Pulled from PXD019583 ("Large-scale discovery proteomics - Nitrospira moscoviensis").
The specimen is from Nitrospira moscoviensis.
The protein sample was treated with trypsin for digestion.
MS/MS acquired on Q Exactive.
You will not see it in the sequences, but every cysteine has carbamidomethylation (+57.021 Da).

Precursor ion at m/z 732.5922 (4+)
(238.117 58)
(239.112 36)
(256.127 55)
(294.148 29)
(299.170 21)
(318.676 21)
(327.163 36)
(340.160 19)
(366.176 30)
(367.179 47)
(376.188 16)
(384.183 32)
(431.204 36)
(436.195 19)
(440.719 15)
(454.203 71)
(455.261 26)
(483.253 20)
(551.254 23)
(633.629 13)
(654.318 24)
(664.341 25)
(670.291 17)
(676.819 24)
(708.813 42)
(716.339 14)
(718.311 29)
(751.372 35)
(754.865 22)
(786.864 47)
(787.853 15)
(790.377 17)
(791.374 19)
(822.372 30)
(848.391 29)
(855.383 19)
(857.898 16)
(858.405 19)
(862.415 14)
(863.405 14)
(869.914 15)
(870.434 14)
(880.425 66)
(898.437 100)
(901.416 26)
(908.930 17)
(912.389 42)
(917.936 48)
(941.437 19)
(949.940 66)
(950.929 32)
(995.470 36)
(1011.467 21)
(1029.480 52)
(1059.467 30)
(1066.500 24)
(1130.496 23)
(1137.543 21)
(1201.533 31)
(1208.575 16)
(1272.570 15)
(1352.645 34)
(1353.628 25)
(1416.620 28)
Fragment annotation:
  898.437 b8
  454.203 b4
  949.940 y20^2+
  880.425 b8-H2O
  238.117 internal PSA-H2O
  256.127 internal PSA
  1029.480 b9
  917.936 y20-CH4SO^2+
  367.179 b7-H2O^2+
  786.864 y16^2+
  708.813 y14^2+
  912.389 y8
  431.204 y3
  327.163 internal PSAA
  995.470 y9-CH4SO
  239.112 b2
  751.372 b7
  384.183 internal PSAAG
  1201.533 y11
  822.372 y17^2+
  1059.467 y9
  718.311 y6
  848.391 y8-CH4SO
  294.148 y2
  1416.620 y14
  901.416 y19^2+
  664.341 b6
  654.318 y6-CH4SO
  676.819 y14-CH4SO^2+
  1066.500 y10-CH4SO
  1130.496 y10
  551.254 b5
  754.865 y16-CH4SO^2+
  1137.543 y11-CH4SO
  299.170 internal AAGV
  1011.467 b9-H2O
  483.253 internal PSAAGV
  858.405 y18^2+ M+1
  941.437 y20-NH3^2+
  855.383 y7
  340.160 b3
  791.374 y7-CH4SO
  436.195 b4-H2O
  790.377 y17-CH4SO^2+
  1208.575 y12-CH4SO
  857.898 y18^2+
  376.188 b7^2+
  1272.570 y12
  440.719 b8-H2O^2+
  863.405 y26^3+
  633.629 y20^3+
Possible peptides:
1. THTNPLSFMPSAAGVGSAAAFGHSAEHM[Oxidation]K | almost certain
Molecular formula: C126H191N37O40S2 | Theoretical neutral mass: 2926.3490 Da | Precursor error: -3.2 ppm | Cleavages seen: 22 of 28 | Taxon: Nitrospira moscoviensis | Residues the ladder does not order: T1-H2, G14-V15, G16-S17, S24-E26, M28-K29